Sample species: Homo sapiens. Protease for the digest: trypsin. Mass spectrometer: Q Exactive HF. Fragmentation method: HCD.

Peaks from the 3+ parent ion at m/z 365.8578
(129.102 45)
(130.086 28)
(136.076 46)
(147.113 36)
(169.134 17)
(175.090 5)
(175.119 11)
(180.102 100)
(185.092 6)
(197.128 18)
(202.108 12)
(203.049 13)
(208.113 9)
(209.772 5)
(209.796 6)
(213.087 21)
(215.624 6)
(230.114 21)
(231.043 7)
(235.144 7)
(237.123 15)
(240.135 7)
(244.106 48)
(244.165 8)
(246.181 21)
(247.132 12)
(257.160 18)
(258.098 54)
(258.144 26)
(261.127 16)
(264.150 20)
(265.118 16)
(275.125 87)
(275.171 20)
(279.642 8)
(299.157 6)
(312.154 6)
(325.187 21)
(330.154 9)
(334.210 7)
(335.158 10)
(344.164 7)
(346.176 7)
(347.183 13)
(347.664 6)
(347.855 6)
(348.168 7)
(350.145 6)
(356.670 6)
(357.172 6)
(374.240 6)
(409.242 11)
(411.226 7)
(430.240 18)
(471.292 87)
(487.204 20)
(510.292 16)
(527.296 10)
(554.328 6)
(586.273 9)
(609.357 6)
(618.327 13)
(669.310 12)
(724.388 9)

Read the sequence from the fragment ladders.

Given a precursor m/z of 365.8578 and a charge of 3+, the neutral mass equals 1094.552 Da.

y series from the C-terminal end, starting value H2O + H+ (19.018):
y1 147.113: +128.095 = K
y2 246.181: +99.068 = V
y3 409.242: +163.061 = Y
y4 510.292: +101.050 = T
y5 609.357: +99.065 = V
y6 724.388: +115.031 = D
End of the y ladder to MH+: 371.17 = an unread stretch

Beginning at a proton (1.007), read the b ions from the N-terminus:
b2 275.125: +274.118 = a gap consistent with H + H
b4 487.204: +212.079 = a gap consistent with D + P
b5 586.273: +99.069 = V

b 275.125 plus y 724.388 differs from the neutral mass plus two protons by 97.05 = P

So far the sequence reads {274.118}PDVTYVK, with masses in place of the unread parts.

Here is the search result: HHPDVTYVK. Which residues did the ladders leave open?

Gap 274.118 -> HH (274.118)
Its calculated mass is 1094.551 Da, and the precursor gives 1094.552.

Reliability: 99%
Assigned peaks: y1-H2O (129.102) | y1-NH3 (130.086) | imm Y (136.076) | y1 (147.113) | b4(2+) (244.106) | y2 (246.181) | a2 (247.132) | b2 (275.125) | int(PDV) (312.154) | b6-H2O(2+) (335.158) | b6(2+) (344.164) | int(HPD) (350.145) | y3 (409.242) | y7(2+) (411.226) | b4 (487.204) | y4 (510.292) | b5 (586.273) | y5 (609.357) | b6-H2O (669.310) | y6 (724.388)